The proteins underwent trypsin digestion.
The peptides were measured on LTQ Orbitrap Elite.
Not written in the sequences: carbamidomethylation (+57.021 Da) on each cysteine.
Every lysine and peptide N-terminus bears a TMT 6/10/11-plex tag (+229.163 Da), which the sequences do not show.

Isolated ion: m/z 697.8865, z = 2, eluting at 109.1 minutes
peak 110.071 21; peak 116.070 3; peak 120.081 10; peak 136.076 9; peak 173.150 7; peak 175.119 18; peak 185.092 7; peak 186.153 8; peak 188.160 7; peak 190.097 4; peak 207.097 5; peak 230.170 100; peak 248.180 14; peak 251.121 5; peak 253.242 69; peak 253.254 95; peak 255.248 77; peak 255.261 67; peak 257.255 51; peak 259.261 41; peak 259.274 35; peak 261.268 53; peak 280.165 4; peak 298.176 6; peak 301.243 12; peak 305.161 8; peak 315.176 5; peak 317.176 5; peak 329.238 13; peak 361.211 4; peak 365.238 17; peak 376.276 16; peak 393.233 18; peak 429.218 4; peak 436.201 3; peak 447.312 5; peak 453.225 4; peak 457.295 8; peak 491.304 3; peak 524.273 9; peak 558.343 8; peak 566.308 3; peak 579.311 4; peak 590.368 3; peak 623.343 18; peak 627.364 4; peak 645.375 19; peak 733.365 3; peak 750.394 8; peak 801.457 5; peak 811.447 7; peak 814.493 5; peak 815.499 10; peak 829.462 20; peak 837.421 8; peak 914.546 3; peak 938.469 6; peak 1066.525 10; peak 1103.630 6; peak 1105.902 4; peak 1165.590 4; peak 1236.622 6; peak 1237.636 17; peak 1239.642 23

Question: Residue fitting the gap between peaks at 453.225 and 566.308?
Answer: A gap of 113.083 fits leucine or isoleucine (L/I), residue mass 113.084.

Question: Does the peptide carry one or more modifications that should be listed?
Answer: No modification to report.

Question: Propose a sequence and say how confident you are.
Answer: VQTSPSIMFR
How sure: 99%

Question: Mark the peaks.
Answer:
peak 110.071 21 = unknown; peak 116.070 3 = unknown; peak 120.081 10 = immonium F; peak 136.076 9 = unknown; peak 173.150 7 = unknown; peak 175.119 18 = y1; peak 185.092 7 = unknown; peak 186.153 8 = unknown; peak 188.160 7 = unknown; peak 190.097 4 = unknown; peak 207.097 5 = unknown; peak 230.170 100 = whole tag; peak 248.180 14 = unknown; peak 251.121 5 = unknown; peak 253.242 69 = unknown; peak 253.254 95 = unknown; peak 255.248 77 = unknown; peak 255.261 67 = unknown; peak 257.255 51 = unknown; peak 259.261 41 = unknown; peak 259.274 35 = unknown; peak 261.268 53 = unknown; peak 280.165 4 = unknown; peak 298.176 6 = unknown; peak 301.243 12 = a1; peak 305.161 8 = y2-NH3; peak 315.176 5 = unknown; peak 317.176 5 = unknown; peak 329.238 13 = b1; peak 361.211 4 = unknown; peak 365.238 17 = unknown; peak 376.276 16 = unknown; peak 393.233 18 = unknown; peak 429.218 4 = unknown; peak 436.201 3 = y3-NH3; peak 447.312 5 = unknown; peak 453.225 4 = y3; peak 457.295 8 = b2; peak 491.304 3 = unknown; peak 524.273 9 = unknown; peak 558.343 8 = b3; peak 566.308 3 = y4; peak 579.311 4 = unknown; peak 590.368 3 = unknown; peak 623.343 18 = unknown; peak 627.364 4 = b4-H2O; peak 645.375 19 = b4; peak 733.365 3 = y6-NH3; peak 750.394 8 = y6; peak 801.457 5 = unknown; peak 811.447 7 = b6-H2O; peak 814.493 5 = unknown; peak 815.499 10 = unknown; peak 829.462 20 = b6; peak 837.421 8 = y7; peak 914.546 3 = unknown; peak 938.469 6 = y8; peak 1066.525 10 = y9; peak 1103.630 6 = unknown; peak 1105.902 4 = unknown; peak 1165.590 4 = unknown; peak 1236.622 6 = unknown; peak 1237.636 17 = unknown; peak 1239.642 23 = unknown

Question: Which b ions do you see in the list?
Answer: b1, b2, b3, b4 and b6.